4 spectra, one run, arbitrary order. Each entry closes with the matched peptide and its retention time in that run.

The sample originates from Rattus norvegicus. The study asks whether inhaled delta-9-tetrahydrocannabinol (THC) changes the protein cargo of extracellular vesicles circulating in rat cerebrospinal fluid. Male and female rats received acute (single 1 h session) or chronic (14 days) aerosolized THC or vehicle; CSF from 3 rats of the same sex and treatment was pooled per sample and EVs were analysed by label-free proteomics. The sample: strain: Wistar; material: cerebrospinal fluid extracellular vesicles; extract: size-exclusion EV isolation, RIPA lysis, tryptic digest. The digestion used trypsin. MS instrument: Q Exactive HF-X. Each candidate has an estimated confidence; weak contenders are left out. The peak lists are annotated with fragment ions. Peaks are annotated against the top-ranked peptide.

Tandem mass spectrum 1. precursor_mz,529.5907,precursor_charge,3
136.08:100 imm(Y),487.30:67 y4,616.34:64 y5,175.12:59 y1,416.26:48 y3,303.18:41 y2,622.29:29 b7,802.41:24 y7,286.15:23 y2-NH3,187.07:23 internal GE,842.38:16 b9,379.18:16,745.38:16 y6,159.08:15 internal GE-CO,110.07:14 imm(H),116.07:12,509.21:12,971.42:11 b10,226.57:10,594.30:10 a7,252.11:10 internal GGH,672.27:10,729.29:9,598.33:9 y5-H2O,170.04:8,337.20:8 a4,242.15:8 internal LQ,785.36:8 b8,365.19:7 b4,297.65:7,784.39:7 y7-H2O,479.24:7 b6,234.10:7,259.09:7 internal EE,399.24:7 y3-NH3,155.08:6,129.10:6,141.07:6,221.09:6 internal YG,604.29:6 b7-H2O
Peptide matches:
#1 IGGHGGE(me)YGEEALQR (good, 90%)
Elution time: 55.7 minutes

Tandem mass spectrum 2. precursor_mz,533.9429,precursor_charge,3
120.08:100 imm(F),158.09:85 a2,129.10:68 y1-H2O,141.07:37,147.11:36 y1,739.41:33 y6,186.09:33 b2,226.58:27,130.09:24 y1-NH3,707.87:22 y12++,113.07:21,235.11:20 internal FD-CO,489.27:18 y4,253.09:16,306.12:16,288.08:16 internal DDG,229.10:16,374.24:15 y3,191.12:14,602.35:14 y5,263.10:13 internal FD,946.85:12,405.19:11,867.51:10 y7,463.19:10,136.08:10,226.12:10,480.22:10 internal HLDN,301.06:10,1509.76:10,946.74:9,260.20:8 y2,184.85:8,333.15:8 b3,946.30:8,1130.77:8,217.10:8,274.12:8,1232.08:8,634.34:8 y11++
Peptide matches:
#1 NAFDDGLKHLDNLK (firm, 99%)
Elution time: 127.6 minutes

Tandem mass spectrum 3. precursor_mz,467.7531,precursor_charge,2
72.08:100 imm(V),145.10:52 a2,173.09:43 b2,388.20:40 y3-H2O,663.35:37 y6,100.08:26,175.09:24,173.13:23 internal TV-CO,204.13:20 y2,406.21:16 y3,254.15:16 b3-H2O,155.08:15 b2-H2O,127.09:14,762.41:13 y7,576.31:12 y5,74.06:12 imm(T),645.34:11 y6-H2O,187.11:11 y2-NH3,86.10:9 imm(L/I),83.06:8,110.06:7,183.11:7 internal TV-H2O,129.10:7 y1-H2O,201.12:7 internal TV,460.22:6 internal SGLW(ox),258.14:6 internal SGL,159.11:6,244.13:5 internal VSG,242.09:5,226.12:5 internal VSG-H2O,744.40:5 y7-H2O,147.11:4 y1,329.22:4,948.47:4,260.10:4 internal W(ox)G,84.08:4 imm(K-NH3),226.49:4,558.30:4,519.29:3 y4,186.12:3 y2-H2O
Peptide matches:
#1 ATVSGLW(ox)GK (good, 90%)
Elution time: 33.7 minutes

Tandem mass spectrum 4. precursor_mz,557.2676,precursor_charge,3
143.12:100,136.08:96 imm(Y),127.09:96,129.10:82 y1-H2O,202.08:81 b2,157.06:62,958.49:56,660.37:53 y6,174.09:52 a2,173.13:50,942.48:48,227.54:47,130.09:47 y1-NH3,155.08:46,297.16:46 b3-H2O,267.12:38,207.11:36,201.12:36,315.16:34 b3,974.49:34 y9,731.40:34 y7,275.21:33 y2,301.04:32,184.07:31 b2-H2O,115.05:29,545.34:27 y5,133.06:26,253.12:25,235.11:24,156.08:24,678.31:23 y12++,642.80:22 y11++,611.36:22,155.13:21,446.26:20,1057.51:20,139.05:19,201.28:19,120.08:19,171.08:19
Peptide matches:
#1 NSIAYM(ox)DQAN(deam)GNVKK (firm, 98%)
Elution time: 25.9 minutes